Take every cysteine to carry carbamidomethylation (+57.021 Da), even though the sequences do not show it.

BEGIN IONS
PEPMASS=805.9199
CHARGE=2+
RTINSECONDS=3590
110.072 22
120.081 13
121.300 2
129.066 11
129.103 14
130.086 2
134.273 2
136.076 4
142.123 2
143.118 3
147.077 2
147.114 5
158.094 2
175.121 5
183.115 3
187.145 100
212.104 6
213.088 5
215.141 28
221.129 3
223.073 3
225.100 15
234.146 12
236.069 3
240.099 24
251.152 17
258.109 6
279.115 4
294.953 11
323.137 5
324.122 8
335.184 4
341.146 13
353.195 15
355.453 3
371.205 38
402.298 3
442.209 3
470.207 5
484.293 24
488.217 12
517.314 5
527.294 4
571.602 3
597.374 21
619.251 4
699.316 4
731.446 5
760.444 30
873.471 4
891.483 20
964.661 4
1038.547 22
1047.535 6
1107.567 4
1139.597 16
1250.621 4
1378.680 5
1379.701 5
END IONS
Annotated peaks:
187.145	a_2
371.205	y_3
760.444	y_6
215.141	b_2
484.293	y_4
240.099	internal EQ-H2O
1038.547	y_8
110.072	H immonium
597.374	y_5
891.483	y_7
251.152	internal IH
1139.597	y_9
353.195	y_3-H2O
225.100	internal HS
129.103	y_1-H2O
120.081	F immonium
234.146	y_2
258.109	internal EQ
1378.680	y_11-H2O
1379.701	y_11-NH3
147.114	y_1
873.471	y_7-H2O
1250.621	y_10-NH3
136.076	Y immonium
130.086	y_1-NH3
Candidates, best first:
- TIEQTFMYIIHSK - 99%
PTMs: none; Theoretical neutral mass: 1609.8174 Da; Precursor error: +4.9 ppm; Backbone bonds with an ion: 10 of 12; From protein: Zinc finger and BTB domain-containing protein 39 (ZBTB39, O15060); Organism: Homo sapiens; Order taken from the database: T1-I2, E3-Q4

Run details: Biological source: Homo sapiens. Fragmented using HCD.